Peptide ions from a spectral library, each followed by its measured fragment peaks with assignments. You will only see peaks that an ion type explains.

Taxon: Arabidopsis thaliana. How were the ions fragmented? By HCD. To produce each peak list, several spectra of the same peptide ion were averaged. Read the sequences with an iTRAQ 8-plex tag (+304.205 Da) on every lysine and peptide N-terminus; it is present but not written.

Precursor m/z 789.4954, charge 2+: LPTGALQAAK
418.29;100% b(1)
327.17;45% PTGA internal
451.31;37% y(1)
305.21;32% cleaved tag
390.30;29% a(1)
522.35;21% y(2)
593.39;21% y(3)
744.46;18% b(5)
440.25;15% PTGAL internal
242.15;14% GAL internal
256.13;14% PTG internal
568.31;12% PTGALQ internal
238.12;12% PTG-H2O internal
1160.68;11% y(9)
721.45;7% y(4)
313.19;7% ALQ internal
230.11;7% TGA internal
704.43;6% y(4)-NH3
673.42;6% b(4)
703.44;5% y(4)-H2O
271.14;5% QAA internal
Conf.: 0.99

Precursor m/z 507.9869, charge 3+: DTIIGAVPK
634.37;100% b(3)
521.28;92% b(2)
548.37;87% y(2)
451.31;75% y(1)
420.24;63% b(1)
804.47;46% b(5)
274.69;44% y(2)(2+)
503.27;36% b(2)-H2O
606.37;32% a(3)
616.36;23% b(3)-H2O
875.51;17% b(6)
747.45;15% b(4)
305.21;13% cleaved tag
493.29;11% a(2)
171.11;9% IG internal
Conf.: 0.99

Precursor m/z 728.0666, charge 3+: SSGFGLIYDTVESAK
740.39;100% b(5)
136.08;99% Imm-Y
853.47;80% b(6)
825.47;35% a(6)
451.32;34% y(1)
683.36;22% b(4)
536.29;19% b(3)
609.39;16% y(3)
738.43;16% y(4)
966.55;15% b(7)
392.25;14% b(1)
826.49;14% a(6) 13C
522.36;14% y(2)
Conf.: 0.99

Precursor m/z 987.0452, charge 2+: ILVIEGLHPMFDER
304.16;100% y(2)
418.29;100% b(1)
531.38;57% b(2)
794.35;42% y(6)
110.07;39% Imm-H
175.12;36% y(1)
630.44;29% b(3)
1101.51;23% y(9)
390.30;23% a(1)
491.19;22% PMFD internal
305.21;19% cleaved tag
777.32;17% y(6)-NH3
201.11;17% PM-CO internal
229.10;17% PM internal
Conf.: 0.99